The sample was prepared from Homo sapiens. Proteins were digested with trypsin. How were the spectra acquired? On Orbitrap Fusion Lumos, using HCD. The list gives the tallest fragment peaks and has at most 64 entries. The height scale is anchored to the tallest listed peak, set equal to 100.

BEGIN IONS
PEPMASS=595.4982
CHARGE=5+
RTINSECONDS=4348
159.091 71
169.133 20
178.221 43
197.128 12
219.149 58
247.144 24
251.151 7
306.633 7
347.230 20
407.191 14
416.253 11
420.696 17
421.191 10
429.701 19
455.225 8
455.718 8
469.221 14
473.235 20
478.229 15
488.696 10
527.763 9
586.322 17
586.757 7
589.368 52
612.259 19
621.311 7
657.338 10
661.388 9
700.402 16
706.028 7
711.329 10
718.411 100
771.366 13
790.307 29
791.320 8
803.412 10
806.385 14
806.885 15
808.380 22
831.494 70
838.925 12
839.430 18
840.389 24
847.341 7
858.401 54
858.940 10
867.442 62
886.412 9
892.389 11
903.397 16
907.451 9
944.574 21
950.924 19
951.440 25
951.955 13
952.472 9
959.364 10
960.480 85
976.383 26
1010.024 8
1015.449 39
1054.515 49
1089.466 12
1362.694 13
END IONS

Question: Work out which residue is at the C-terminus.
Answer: Lysine [K].

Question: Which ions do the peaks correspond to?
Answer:
347.230  y_3 +TVK
589.368  y_4 +K[+114.0429]
197.128  y_4+++
718.411  y_5 +E
831.494  y_6 +L
416.253  y_6++
944.574  y_7 +L
1362.694  y_10 +C[+57.0215]EE
803.412  y_12++ +DK
838.925  y_13++ +A
867.442  y_14++ +G
960.480  y_15++ +W
1010.024  y_16++ +V
706.028  y_17+++ +P
247.144  b_2 +FV
771.366  b_6
858.401  b_7 +S
429.701  b_7++
478.229  b_8++ +P
1054.515  b_9 +V
527.763  b_9++
806.385  b_14++
886.412  b_15++ +C[+57.0215]
950.924  b_16++ +E
1015.449  b_17++ +E
700.402  y_5-H2O
858.940  y_14-NH3++
951.955  y_15-NH3++
840.389  b_7-H2O
420.696  b_7-H2O++
421.191  b_7-NH3++
469.221  b_8-H2O++
219.149  a_2
251.151  internal-IH
455.225  internal-EK[+114.0429]T-H2O
473.235  internal-EK[+114.0429]T
586.322  internal-LEK[+114.0429]T
159.091  immonium W
806.885  b_14++ isotope
839.430  y_13++ isotope

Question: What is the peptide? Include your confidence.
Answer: FVIHC[+57.0215]NSPVWGADKC[+57.0215]EELLEK[+114.0429]TVK
Confidence: 90%
Alternative assignments: FVIHC[+57.0215]NSPVWGADKC[+57.0215]EELLEKTVK[+114.0429], 5%
Same sequence; the site is what is uncertain.

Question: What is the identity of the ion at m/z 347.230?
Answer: Identity of m/z 347.230: y_3 - the last 3 residues (TVK), charge 1+.

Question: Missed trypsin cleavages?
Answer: 1 altogether: after K14.

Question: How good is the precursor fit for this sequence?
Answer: theoretical_mz=595.4978; error=+0.7 ppm.